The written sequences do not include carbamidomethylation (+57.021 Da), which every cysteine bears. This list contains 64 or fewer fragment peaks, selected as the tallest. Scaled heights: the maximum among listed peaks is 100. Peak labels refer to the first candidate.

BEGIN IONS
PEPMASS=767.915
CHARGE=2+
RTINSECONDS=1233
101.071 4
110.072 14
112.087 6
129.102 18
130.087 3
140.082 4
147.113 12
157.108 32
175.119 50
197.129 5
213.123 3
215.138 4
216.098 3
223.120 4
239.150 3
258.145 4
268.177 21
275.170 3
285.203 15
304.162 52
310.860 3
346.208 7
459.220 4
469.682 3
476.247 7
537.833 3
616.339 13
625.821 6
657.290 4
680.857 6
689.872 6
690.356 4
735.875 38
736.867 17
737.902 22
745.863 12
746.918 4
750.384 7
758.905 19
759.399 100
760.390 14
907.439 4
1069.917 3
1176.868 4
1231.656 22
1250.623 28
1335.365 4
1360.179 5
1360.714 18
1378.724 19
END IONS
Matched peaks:
175.119  y_1
304.162  y_2
657.290  y_5
907.439  y_7
1250.623  y_10
625.821  y_10^2+
1378.724  y_11
689.872  y_11^2+
285.203  b_2
1231.656  b_10
616.339  b_10^2+
1360.714  b_11
680.857  b_11^2+
157.108  y_1-H2O
268.177  b_2-NH3
758.905  precursor-H2O^2+
759.399  precursor-NH3^2+
197.129  internal PV
110.072  Imm-H
112.087  Imm-R-NH3
Sequence: RKPVFHLSHEER
Match probability: 99%
Lower-ranked matches: nothing close
PTMs: none
Formula: C68H107N23O18
Theoretical neutral mass: 1533.8164 Da
Share of listed intensity explained: 66%
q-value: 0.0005
Observed mass: 1533.815 Da
Residues the ladder does not order: P3-F5, H6-L7, S8-E10

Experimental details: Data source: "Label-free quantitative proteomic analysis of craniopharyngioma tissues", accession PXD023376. Origin (species): Homo sapiens. Sample conditions: material: tumor tissue; clinical group: adamantinomatous craniopharyngioma. The proteins had been digested by trypsin. These are HCD spectra acquired on Q Exactive Plus.